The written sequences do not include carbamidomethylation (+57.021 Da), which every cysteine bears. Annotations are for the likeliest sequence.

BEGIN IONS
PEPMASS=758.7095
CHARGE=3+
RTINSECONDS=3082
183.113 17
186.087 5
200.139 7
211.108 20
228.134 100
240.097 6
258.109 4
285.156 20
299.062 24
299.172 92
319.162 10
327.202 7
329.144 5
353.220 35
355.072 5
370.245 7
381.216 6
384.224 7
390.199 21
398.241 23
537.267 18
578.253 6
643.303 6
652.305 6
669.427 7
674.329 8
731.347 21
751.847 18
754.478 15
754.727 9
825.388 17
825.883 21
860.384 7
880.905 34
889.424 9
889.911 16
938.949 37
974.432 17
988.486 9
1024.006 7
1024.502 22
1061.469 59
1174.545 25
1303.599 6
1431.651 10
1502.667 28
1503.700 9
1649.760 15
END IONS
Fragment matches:
m/z 319.162: y3+
m/z 390.199: y4+
m/z 537.267: y5+
m/z 674.329: y6+
m/z 731.347: y7+
m/z 860.384: y8+
m/z 974.432: y9+
m/z 1061.469: y10+
m/z 1174.545: y11+
m/z 1431.651: y13+
m/z 1502.667: y14+
m/z 751.847: y14++
m/z 1649.760: y15+
m/z 825.388: y15++
m/z 889.424: y16++
m/z 938.949: y17++
m/z 988.486: y18++
m/z 1024.006: y19++
m/z 228.134: b2+
m/z 299.172: b3+
m/z 398.241: b4+
m/z 643.303: y12-NH3++
m/z 880.905: y16-NH3++
m/z 211.108: b2-NH3+
m/z 381.216: b4-NH3+
m/z 200.139: a2+
m/z 370.245: a4+
m/z 186.087: NA internal
m/z 240.097: EQ-H2O internal
m/z 258.109: EQ internal
m/z 285.156: NAV internal
m/z 327.202: VVQ internal
m/z 329.144: AEQ internal
m/z 384.224: NAVV internal
m/z 825.883: y15++ M+1
Best candidate: INAVVQFAEQLSNEGHFAGDK
Reliability: confident
Modified residues: none
Chemical formula: C100H152N28O33
Calculated monoisotopic mass: 2273.1077 Da
Error: -0.4 ppm
Bonds covered: 16 of 20
Species: Nezara viridula

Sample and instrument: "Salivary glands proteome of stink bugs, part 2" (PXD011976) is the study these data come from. Organism of origin: Nezara viridula. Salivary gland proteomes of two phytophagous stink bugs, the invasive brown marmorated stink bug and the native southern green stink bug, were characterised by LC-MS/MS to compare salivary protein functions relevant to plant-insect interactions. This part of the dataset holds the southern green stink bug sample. Experimental condition: material: salivary glands; sex and stage: mature female; extract: soluble protein extract, trypsin digest. The digestion used trypsin. Acquired on Q Exactive Plus.